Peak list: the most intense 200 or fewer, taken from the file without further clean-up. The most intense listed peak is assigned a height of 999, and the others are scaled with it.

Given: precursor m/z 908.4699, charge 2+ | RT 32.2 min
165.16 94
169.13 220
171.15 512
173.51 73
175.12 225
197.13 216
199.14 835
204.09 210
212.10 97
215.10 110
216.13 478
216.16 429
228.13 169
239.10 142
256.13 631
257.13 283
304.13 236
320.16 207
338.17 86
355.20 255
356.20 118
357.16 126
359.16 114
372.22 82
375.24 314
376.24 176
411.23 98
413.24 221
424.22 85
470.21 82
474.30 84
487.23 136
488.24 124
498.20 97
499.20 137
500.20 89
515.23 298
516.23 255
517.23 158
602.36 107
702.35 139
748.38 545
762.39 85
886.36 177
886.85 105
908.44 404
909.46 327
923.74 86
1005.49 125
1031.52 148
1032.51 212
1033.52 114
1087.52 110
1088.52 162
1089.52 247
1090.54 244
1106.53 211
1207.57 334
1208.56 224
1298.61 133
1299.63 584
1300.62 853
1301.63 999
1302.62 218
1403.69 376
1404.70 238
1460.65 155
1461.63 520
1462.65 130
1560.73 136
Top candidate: VVVDPVTTEQPSTSSAAK
Est. probability: 0.90
Formula: C77H130N20O30 | Theoretical neutral mass: 1814.9262 Da | Error: -0.5 ppm | Cleavages seen: 6 of 17 | Order taken from the database: V3-D4, P5-V6, E9-Q10, P11-K18
Marked peaks: 199.14 -> b(2); 748.38 -> y(8); 171.15 -> a(2); 1403.69 -> y(14); 1207.57 -> y(12); 1404.70 -> y(14) isotope; 413.24 -> b(4); 1106.53 -> y(11); 1088.52 -> y(11)-H2O; 702.35 -> y(14) 2+; 1005.49 -> y(10); 359.16 -> TEQ internal

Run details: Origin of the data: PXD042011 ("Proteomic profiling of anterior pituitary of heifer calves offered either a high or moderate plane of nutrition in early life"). Sample species: Bos taurus. Sample details: material: anterior pituitary; time: 21 weeks of age. Enzyme: trypsin. Fragment spectra were generated by HCD and measured on Q Exactive HF.